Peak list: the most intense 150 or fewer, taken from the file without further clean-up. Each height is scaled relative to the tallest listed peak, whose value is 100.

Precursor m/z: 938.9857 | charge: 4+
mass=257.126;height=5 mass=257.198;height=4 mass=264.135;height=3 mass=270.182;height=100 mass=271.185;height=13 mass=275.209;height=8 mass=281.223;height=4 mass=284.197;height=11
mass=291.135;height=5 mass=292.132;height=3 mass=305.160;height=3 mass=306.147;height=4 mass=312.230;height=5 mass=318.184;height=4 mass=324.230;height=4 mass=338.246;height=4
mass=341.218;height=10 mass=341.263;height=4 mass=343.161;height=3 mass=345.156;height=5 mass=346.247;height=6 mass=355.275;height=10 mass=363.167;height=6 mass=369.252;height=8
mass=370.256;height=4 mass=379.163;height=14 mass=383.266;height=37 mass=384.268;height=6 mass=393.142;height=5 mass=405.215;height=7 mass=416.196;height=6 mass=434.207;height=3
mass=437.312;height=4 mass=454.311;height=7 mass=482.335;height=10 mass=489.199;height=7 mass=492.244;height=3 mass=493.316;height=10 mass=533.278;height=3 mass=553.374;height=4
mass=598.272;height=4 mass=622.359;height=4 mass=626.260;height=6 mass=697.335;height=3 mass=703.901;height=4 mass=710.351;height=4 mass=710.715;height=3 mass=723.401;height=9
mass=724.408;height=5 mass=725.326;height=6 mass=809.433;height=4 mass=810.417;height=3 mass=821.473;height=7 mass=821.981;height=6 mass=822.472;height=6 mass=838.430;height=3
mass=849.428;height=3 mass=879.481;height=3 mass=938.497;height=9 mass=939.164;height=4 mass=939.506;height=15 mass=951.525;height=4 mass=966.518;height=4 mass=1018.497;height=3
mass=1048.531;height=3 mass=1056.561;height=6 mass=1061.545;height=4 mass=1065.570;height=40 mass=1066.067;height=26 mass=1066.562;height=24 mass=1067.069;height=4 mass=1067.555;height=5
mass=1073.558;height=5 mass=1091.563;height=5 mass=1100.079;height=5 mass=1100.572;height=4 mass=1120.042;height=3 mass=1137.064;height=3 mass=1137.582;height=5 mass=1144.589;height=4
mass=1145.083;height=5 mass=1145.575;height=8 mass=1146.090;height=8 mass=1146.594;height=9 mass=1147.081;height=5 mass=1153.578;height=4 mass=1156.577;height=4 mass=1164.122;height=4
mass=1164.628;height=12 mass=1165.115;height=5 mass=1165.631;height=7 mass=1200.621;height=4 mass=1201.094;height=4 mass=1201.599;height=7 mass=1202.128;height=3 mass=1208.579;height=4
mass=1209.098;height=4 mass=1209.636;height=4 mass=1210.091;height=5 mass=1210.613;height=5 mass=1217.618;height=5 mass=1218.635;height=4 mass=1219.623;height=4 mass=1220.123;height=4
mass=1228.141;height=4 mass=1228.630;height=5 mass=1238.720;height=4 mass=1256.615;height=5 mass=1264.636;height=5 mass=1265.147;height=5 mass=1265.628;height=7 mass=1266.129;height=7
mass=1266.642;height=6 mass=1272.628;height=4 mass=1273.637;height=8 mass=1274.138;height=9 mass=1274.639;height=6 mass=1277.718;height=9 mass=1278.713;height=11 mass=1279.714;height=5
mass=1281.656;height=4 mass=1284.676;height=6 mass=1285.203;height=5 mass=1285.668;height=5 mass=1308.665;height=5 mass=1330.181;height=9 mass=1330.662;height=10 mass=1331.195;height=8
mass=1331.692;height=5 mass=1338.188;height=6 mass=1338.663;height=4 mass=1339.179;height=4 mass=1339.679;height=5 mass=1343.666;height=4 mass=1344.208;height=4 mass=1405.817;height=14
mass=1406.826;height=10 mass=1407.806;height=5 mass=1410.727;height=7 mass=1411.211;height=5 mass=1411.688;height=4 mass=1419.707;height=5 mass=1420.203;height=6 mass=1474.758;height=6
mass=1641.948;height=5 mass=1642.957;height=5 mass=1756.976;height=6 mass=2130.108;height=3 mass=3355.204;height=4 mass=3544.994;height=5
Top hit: GLVLVAFSQYLQQC(+57.02)P(+15.99)FEDHVKLVNEVTEFAKK
Estimated confidence: 0.70
Measured neutral mass: 3751.914 Da
What each peak is:
275.209 y(2)
346.247 y(3)
493.316 y(4)
622.359 y(5)
723.401 y(6)
951.525 y(8)
1065.570 y(9)
533.278 y(9) 2+
1164.628 y(10)
1277.718 y(11)
1405.817 y(12)
1641.948 y(14)
821.473 y(14) 2+
1756.976 y(15)
1073.558 y(18) 2+
1153.578 y(19) 2+
1217.618 y(20) 2+
1281.656 y(21) 2+
1338.188 y(22) 2+
1419.707 y(23) 2+
1018.497 y(25) 3+
270.182 b(3)
383.266 b(4)
482.335 b(5)
553.374 b(6)
257.198 y(2)-H2O
1048.531 y(9)-NH3
1144.589 y(19)-H2O 2+
1209.098 y(20)-NH3 2+
1272.628 y(21)-H2O 2+
1410.727 y(23)-H2O 2+
1411.211 y(23)-NH3 2+
1474.758 y(24)-H2O 2+
355.275 a(4)
257.126 internal-QQ
264.135 internal-QY-CO
284.197 internal-LVA
292.132 internal-QY
306.147 internal-AFS
312.230 internal-VLV
318.184 internal-VAF
343.161 internal-VNE
345.156 internal-FSQ-H2O
363.167 internal-FSQ
379.163 internal-SQY
405.215 internal-QYL
434.207 internal-AFSQ
271.185 b(3) isotope
384.268 b(4) isotope
724.408 y(6) isotope
821.981 y(14) 2+ isotope
1145.083 y(19)-H2O 2+ isotope
1145.575 y(19)-H2O 2+ 2nd isotope
1165.631 y(10) isotope
1278.713 y(11) isotope
1279.714 y(11) 2nd isotope
1406.826 y(12) isotope
1420.203 y(23) 2+ isotope
1642.957 y(14) isotope

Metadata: Derived from Equus caballus. Conditions of this sample: health: non-pregnant; time: day 14 post-ovulation. Proteins were subjected to digestion with trypsin. Fragmentation mode: HCD.